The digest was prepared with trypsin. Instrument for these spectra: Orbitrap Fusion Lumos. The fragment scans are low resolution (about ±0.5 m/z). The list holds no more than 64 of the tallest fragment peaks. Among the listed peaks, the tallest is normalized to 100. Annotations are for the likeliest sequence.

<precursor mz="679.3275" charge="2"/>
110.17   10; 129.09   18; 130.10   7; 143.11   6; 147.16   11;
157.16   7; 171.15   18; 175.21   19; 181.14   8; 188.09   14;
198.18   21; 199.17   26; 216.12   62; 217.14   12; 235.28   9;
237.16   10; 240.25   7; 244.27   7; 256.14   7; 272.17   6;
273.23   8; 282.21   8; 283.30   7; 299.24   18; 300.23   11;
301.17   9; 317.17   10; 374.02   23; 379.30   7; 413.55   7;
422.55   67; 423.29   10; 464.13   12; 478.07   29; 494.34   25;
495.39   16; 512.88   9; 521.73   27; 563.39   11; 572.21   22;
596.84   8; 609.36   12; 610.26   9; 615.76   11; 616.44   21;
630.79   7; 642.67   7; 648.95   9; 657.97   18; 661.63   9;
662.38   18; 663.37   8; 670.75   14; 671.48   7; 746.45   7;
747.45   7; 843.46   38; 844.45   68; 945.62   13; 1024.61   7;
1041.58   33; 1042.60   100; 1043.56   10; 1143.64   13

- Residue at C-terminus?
  R = arginine.

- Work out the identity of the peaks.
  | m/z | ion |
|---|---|
| 175.21 | y1 |
| 423.29 | y3 |
| 494.34 | y4 |
| 609.36 | y5 |
| 746.45 | y6 |
| 374.02 | y6^2 |
| 843.46 | y7 |
| 422.55 | y7^2 |
| 1041.58 | y9 |
| 216.12 | b2 |
| 317.17 | b3 |
| 157.16 | y1-18 |
| 1024.61 | y9-17 |
| 198.18 | b2-18 |
| 199.17 | b2-17 |
| 299.24 | b3-18 |
| 188.09 | a2 |
| 110.17 | imm. H |

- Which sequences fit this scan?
  NTTPTPHDATFR (0.99)

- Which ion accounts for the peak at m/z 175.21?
  The peak at m/z 175.21 is the ion y1, which here means the last residue (R), charge 1+.

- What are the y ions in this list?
  y1, y3, y4, y5, y6, y7 and y9.

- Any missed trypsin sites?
  Missed sites: 0.

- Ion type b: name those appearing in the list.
  b2 and b3.